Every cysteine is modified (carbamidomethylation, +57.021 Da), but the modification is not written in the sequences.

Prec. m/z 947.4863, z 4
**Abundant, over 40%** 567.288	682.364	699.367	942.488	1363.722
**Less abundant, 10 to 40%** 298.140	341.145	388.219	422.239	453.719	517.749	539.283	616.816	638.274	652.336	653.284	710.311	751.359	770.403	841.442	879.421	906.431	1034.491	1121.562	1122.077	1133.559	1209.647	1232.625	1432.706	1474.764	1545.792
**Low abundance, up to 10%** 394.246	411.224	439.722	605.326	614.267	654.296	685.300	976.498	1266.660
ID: HSEEGLGPVQVVAEIPDQPEALQPGPGITAAPVDSGPK, probability 0.90
Modifications: none | Molecular formula: C166H264N44O57 | Calculated mass: 3785.9112 Da | Cleavages seen: 17 of 37 | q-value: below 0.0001 | From protein: Proline-rich transmembrane protein 2 (Prrt2, E9PUL5) | Protein positions: 27-64 | Order not shown by the fragments: H1-L6, P8-V9, P16-Q23, P26-I28, P32-D34, S35-K38
What each peak is:
int(PEA)	298.140
int(PDQ)	341.145
y4	388.219
int(AEIP)	411.224
int(PGPGI)	422.239
b9++	453.719
b10++	517.749
int(PEALQ)	539.283
b11++	567.288
y13++	605.326
b12++	616.816
int(PDQPEA)	638.274
b13++	652.336
b6	653.284
y15++	682.364
y7	699.367
b7	710.311
y8	770.403
y9	841.442
b9	906.431
y10	942.488
b10	1034.491
y23++	1121.562
b11	1133.559
y13	1209.647
b12	1232.625
y14	1266.660
y15	1363.722
b14	1432.706
y16-NH3	1474.764
b15	1545.792

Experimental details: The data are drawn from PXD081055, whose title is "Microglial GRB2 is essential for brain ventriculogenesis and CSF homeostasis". The origin of the sample is Mus musculus. Protease: trypsin. Fragmentation by HCD; spectra measured on Q Exactive Plus.